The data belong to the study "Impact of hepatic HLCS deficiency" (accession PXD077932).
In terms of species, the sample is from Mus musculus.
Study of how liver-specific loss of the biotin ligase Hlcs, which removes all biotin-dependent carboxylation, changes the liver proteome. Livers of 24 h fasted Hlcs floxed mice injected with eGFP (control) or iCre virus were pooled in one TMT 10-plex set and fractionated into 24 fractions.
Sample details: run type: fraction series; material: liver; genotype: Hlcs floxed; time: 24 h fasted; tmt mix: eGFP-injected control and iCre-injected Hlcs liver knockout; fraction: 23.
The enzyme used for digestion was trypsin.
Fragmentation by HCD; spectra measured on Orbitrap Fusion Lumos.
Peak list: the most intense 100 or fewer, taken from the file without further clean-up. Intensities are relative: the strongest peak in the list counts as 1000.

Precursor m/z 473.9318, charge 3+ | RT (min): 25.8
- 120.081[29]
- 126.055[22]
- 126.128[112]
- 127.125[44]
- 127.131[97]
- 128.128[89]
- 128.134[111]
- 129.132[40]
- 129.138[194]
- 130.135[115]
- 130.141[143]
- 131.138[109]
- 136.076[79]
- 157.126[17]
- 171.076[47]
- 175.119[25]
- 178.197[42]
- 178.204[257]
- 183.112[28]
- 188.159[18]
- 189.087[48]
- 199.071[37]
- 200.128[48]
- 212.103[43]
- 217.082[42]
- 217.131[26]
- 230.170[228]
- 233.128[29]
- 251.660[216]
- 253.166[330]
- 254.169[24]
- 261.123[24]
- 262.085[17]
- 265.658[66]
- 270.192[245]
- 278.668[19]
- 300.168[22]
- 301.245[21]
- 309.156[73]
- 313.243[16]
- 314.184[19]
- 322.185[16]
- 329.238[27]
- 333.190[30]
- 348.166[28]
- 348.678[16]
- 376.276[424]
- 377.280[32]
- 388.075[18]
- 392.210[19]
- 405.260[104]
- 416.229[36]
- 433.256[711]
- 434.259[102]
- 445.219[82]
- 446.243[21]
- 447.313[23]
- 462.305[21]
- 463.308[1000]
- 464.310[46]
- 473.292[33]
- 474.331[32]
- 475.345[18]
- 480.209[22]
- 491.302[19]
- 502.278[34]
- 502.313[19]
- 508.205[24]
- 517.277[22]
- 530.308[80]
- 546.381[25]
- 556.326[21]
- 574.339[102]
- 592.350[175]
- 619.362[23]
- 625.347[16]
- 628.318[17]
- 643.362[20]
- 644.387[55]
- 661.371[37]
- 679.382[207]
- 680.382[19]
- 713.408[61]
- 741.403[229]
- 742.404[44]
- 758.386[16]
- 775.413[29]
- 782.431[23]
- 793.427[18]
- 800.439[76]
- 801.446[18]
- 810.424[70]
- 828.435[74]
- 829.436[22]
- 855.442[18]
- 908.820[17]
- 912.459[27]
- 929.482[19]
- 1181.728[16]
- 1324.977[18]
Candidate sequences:
1) LRYPPNSESK[+229.1629] - 0.99
Modifications: a TMT 6/10/11-plex tag on K10 | Molecular formula: C60[13C]4H103N16[15N]O19 | Calculated mass: 1418.7721 Da | Precursor error: +1.1 ppm | Backbone bonds with an ion: 8 of 9 | Precursor neutral mass: 1418.774 Da | Stretches of unproven order: L1-R2
Ions assigned: y1 376.276; y2 463.308; y3 592.350; y4 679.382; y5 793.427; b2 270.192; b3 433.256; b3++ 217.131; b4 530.308; b4++ 265.658; b5++ 314.184; b6 741.403; b7 828.435; y3-H2O 574.339; y4-H2O 661.371; y5-H2O 775.413; b2-NH3 253.166; b3-NH3 416.229; b7-H2O 810.424; a3 405.260; a4 502.313; a6 713.408; a7 800.439; int. SE-CO 189.087; int. SE-H2O 199.071; int. PN 212.103; int. SE 217.082; int. YP-CO 233.128; int. YP 261.123; int. PPN 309.156; imm(Y) 136.076; cleaved tag 230.170; reporter 126.128; reporter 127.125; reporter 127.131; reporter 128.128; reporter 128.134; reporter 129.132; reporter 129.138; reporter 130.135; reporter 130.141; reporter 131.138; b2-NH3 M+1 254.169; y1 M+1 377.280; b3 M+1 434.259; y2 M+1 464.310; y4 M+1 680.382; b6 M+1 742.404; a7 M+1 801.446; b7 M+1 829.436